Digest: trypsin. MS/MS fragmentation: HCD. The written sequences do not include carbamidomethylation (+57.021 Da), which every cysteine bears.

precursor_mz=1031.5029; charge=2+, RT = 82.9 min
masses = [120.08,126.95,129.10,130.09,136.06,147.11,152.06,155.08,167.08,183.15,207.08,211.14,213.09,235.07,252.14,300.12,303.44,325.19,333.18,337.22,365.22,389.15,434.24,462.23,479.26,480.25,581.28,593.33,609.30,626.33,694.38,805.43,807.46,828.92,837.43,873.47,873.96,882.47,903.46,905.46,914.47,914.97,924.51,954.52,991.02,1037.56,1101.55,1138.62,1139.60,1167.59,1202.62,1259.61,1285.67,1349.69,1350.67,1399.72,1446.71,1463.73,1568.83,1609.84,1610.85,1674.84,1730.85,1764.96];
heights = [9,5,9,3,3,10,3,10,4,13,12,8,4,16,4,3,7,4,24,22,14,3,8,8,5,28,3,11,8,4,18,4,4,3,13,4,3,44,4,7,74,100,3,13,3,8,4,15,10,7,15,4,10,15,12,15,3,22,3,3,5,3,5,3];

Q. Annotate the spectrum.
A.
y16++ iso1	914.97
y16++	914.47
y16-CH4SO++	882.47
y4	480.25
y3	333.18
y12	1463.73
y6	694.38
b2	235.07
y11	1349.69
y10	1202.62
y10-CH4SO	1138.62
y12-CH4SO	1399.72
internal-PGPI	365.22
y14++	837.43
y8	954.52
internal-PI-CO	183.15
a2	207.08
y5	593.33
y11-CH4SO	1285.67
y1	147.11
internal-PG	155.08
y1-H2O	129.10
Imm-F	120.08
y9-CH4SO	1037.56
y4-H2O	462.23
internal-PI	211.14
y16-H2O++	905.46
y15	1730.85
internal-PGPIN	479.26
y7	807.46
internal-PGPINF	626.33
internal-PIN	325.19
y14-CH4SO++	805.43
y9	1101.55
internal-PGP	252.14
b4	389.15
y12-NH3	1446.71
y14-NH3++	828.92
y1-NH3	130.09
b6-H2O	581.28

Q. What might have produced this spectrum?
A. M(+15.99)SPGPINFTM(+15.99)FLTLFGEK, near certain

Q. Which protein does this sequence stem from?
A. Myosin regulatory light polypeptide 9 (MYL9, A0A2B4SH48), residues 76 to 93.

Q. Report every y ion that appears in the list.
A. y1, y3, y4, y5, y6, y7, y8, y9, y10, y11, y12, y14, y15 and y16.

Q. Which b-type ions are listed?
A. b2 and b4.

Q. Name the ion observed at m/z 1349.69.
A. m/z 1349.69 represents y11, namely the last 11 residues (FTMFLTLFGEK), charge 1+.